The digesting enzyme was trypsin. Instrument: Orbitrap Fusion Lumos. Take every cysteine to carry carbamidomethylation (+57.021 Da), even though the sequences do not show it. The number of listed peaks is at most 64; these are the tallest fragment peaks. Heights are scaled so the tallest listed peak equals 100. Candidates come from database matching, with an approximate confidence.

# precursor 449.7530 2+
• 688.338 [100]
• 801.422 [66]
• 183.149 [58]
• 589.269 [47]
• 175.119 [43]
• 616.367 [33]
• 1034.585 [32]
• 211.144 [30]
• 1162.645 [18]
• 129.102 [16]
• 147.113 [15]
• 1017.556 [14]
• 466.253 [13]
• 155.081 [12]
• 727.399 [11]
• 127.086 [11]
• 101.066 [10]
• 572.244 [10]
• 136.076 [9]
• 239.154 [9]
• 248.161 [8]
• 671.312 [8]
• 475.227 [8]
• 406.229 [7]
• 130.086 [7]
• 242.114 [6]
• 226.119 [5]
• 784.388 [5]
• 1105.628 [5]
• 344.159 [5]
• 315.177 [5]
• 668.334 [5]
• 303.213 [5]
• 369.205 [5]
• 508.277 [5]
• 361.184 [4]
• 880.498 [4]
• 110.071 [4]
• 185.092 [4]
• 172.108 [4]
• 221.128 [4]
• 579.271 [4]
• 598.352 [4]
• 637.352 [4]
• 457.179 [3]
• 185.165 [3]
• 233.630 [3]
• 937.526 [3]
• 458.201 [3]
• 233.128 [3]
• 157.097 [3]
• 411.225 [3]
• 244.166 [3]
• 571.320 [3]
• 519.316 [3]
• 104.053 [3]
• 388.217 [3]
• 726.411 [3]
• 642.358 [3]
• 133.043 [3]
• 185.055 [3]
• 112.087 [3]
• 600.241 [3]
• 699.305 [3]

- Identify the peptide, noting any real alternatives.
  GPQPLGTTK (0.99)

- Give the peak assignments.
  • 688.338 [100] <unassigned>
• 801.422 [66] <unassigned>
• 183.149 [58] <unassigned>
• 589.269 [47] <unassigned>
• 175.119 [43] <unassigned>
• 616.367 [33] <y6>
• 1034.585 [32] <unassigned>
• 211.144 [30] <unassigned>
• 1162.645 [18] <unassigned>
• 129.102 [16] <y1-18>
• 147.113 [15] <y1>
• 1017.556 [14] <unassigned>
• 466.253 [13] <unassigned>
• 155.081 [12] <b2>
• 727.399 [11] <y7-17>
• 127.086 [11] <a2>
• 101.066 [10] <unassigned>
• 572.244 [10] <unassigned>
• 136.076 [9] <unassigned>
• 239.154 [9] <unassigned>
• 248.161 [8] <y2>
• 671.312 [8] <unassigned>
• 475.227 [8] <unassigned>
• 406.229 [7] <y4>
• 130.086 [7] <y1-17>
• 242.114 [6] <unassigned>
• 226.119 [5] <unassigned>
• 784.388 [5] <unassigned>
• 1105.628 [5] <unassigned>
• 344.159 [5] <unassigned>
• 315.177 [5] <unassigned>
• 668.334 [5] <unassigned>
• 303.213 [5] <unassigned>
• 369.205 [5] <unassigned>
• 508.277 [5] <unassigned>
• 361.184 [4] <unassigned>
• 880.498 [4] <unassigned>
• 110.071 [4] <unassigned>
• 185.092 [4] <unassigned>
• 172.108 [4] <unassigned>
• 221.128 [4] <unassigned>
• 579.271 [4] <unassigned>
• 598.352 [4] <y6-18>
• 637.352 [4] <unassigned>
• 457.179 [3] <unassigned>
• 185.165 [3] <unassigned>
• 233.630 [3] <unassigned>
• 937.526 [3] <unassigned>
• 458.201 [3] <unassigned>
• 233.128 [3] <unassigned>
• 157.097 [3] <unassigned>
• 411.225 [3] <unassigned>
• 244.166 [3] <unassigned>
• 571.320 [3] <unassigned>
• 519.316 [3] <y5>
• 104.053 [3] <unassigned>
• 388.217 [3] <y4-18>
• 726.411 [3] <y7-18>
• 642.358 [3] <unassigned>
• 133.043 [3] <unassigned>
• 185.055 [3] <unassigned>
• 112.087 [3] <unassigned>
• 600.241 [3] <unassigned>
• 699.305 [3] <unassigned>